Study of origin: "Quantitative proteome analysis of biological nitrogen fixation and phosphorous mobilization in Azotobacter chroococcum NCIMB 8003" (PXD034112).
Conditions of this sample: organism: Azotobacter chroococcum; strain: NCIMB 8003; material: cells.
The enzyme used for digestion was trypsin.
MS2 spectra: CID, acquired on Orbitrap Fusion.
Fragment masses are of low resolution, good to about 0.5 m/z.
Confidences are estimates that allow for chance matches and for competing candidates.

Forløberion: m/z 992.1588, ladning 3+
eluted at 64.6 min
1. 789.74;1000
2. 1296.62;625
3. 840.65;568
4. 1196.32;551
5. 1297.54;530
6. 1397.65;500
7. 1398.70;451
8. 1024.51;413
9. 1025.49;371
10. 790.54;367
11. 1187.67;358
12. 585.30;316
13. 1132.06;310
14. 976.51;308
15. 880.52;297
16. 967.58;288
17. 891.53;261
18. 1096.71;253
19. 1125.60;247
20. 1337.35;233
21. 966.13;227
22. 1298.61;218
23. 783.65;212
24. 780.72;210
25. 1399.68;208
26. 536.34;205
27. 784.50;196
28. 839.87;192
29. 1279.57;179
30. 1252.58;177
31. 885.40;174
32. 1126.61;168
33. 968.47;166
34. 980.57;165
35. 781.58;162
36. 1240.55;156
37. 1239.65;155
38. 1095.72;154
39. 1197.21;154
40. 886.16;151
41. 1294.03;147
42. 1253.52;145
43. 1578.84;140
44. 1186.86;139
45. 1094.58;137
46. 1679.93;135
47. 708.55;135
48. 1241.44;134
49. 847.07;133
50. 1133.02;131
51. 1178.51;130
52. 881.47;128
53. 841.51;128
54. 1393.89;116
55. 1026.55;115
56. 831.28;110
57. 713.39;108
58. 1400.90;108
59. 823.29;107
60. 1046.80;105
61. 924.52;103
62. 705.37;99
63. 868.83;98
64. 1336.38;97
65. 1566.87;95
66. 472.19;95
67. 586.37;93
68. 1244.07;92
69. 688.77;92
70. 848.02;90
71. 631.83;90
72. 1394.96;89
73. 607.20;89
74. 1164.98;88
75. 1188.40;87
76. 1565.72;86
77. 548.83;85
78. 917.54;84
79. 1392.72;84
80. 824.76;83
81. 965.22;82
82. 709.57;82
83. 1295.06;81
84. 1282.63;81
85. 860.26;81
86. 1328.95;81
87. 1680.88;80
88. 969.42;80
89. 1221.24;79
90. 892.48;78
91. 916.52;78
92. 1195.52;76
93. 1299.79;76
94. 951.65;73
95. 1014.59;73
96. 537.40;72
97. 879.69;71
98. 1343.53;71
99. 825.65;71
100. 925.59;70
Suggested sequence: STDPAIQAYVHVDPAIGNTGSGDTAFVDR
Reliability: high, 99%
Modified residues: none
Molecular formula: C128H196N36O46
Monoisotopic mass: 2973.4104 Da
Error: +14.8 ppm
Share of listed intensity explained: 44%
Observed mass: 2973.455 Da
Order not shown by the fragments: S1-T2, P4-A5, A8-Y9, H11-V12, P14-A15, T24-A25, F26-V27, D28-R29
Ion assignments: 789.74 y16^2, 1296.62 y13, 1297.54 y13 M+1, 1397.65 b13, 1398.70 b13 M+1, 1024.51 y10, 585.30 b6, 880.52 y8, 967.58 y9, 1125.60 y11, 783.65 b15^2, 536.34 y4, 839.87 b16^2, 1279.57 y13-17, 1126.61 y11 M+1, 968.47 y9 M+1, 1239.65 y12, 708.55 y6, 847.07 y17^2, 881.47 y8 M+1, 1393.89 y27^2, 713.39 b7, 823.29 y7, 705.37 y14^2, 1336.38 y26^2, 1566.87 b15 M+1, 472.19 b5, 586.37 b6 M+1, 1565.72 b15, 965.22 y19^2, 709.57 y6 M+1, 1282.63 b12, 916.52 b18-18^2, 1195.52 y23^2, 1014.59 y20^2, 537.40 y4 M+1, 1343.53 b27^2